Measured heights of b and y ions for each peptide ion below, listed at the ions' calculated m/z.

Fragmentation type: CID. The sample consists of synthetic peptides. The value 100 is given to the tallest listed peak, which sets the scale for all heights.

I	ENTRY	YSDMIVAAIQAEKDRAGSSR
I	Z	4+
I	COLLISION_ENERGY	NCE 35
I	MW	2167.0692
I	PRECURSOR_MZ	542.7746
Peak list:
251.103 [5] = b(2)
317.175 [1] = y(6)^2
366.130 [3] = b(3)
438.736 [1] = y(8)^2
463.580 [2] = y(13)^3
487.259 [6] = y(14)^3
497.170 [1] = b(4)
503.257 [1] = y(9)^2
520.281 [20] = y(15)^3
557.976 [16] = y(16)^3
601.656 [14] = y(17)^3
602.805 [4] = y(11)^2
610.254 [1] = b(5)
639.999 [100] = y(18)^3
659.347 [2] = y(12)^2
669.009 [56] = y(19)^3
694.866 [2] = y(13)^2
709.323 [1] = b(6)
730.384 [5] = y(14)^2
780.360 [5] = b(7)
836.460 [2] = y(16)^2

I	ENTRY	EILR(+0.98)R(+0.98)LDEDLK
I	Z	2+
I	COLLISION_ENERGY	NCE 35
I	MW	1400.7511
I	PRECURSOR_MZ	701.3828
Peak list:
243.134 [5] = b(2)
260.197 [9] = y(2)
310.150 [2] = y(5)^2
356.218 [3] = b(3)
375.224 [16] = y(3)
445.235 [1] = y(7)^2
504.266 [21] = y(4)
513.303 [8] = b(4)
514.275 [3] = b(8)^2
523.777 [13] = y(8)^2
571.788 [13] = b(9)^2
580.320 [35] = y(9)^2
619.293 [43] = y(5)
636.862 [11] = y(10)^2
670.388 [100] = b(5)
732.377 [43] = y(6)
783.472 [6] = b(6)
889.463 [36] = y(7)
898.499 [6] = b(7)
1027.542 [4] = b(8)
1046.548 [13] = y(8)
1142.569 [12] = b(9)
1159.632 [6] = y(9)
1255.653 [12] = b(10)
1272.716 [3] = y(10)

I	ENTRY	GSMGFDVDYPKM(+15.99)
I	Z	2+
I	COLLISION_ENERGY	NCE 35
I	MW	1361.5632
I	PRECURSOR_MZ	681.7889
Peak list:
276.101 [3] = b(3)
294.148 [7] = y(2)
333.123 [2] = b(4)
391.201 [100] = y(3)
480.191 [9] = b(5)
554.264 [38] = y(4)
595.218 [10] = b(6)
599.266 [1] = b(11)^2
653.278 [2] = y(11)^2
669.291 [31] = y(5)
694.286 [9] = b(7)
768.360 [15] = y(6)
809.313 [28] = b(8)
883.387 [28] = y(7)
972.377 [83] = b(9)
1030.455 [8] = y(8)
1069.430 [4] = b(10)
1087.476 [20] = y(9)
1197.525 [9] = b(11)

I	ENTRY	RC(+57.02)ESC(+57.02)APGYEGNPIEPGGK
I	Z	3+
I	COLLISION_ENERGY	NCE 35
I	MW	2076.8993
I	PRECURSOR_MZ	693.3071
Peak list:
261.156 [3] = y(3)
349.198 [12] = y(7)^2
358.208 [58] = y(4)
382.644 [1] = b(6)^2
406.219 [2] = y(8)^2
459.681 [2] = b(8)^2
487.251 [12] = y(5)
533.214 [1] = b(4)
541.213 [11] = b(9)^2
580.783 [2] = y(11)^2
600.335 [2] = y(6)
605.734 [24] = b(10)^2
634.245 [11] = b(11)^2
657.820 [29] = y(13)^2
697.388 [3] = y(7)
739.793 [2] = b(13)^2
764.281 [27] = b(6)
796.335 [15] = b(14)^2
811.431 [5] = y(8)
816.870 [1] = y(16)^2
861.334 [100] = b(7)
868.452 [13] = y(9)
918.356 [2] = b(8)
966.404 [2] = b(18)^2
997.495 [6] = y(10)
1081.419 [3] = b(9)
1210.462 [2] = b(10)
1267.483 [1] = b(11)
1314.632 [3] = y(13)
1381.526 [4] = b(12)

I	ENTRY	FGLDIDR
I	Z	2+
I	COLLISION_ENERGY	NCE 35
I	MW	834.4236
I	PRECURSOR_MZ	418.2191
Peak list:
175.119 [11] = y(1)
205.097 [51] = b(2)
290.146 [18] = y(2)
316.174 [15] = y(5)^2
318.181 [23] = b(3)
344.685 [1] = y(6)^2
403.230 [47] = y(3)
433.208 [25] = b(4)
518.257 [100] = y(4)
546.292 [5] = b(5)
631.341 [80] = y(5)
661.319 [5] = b(6)
688.362 [59] = y(6)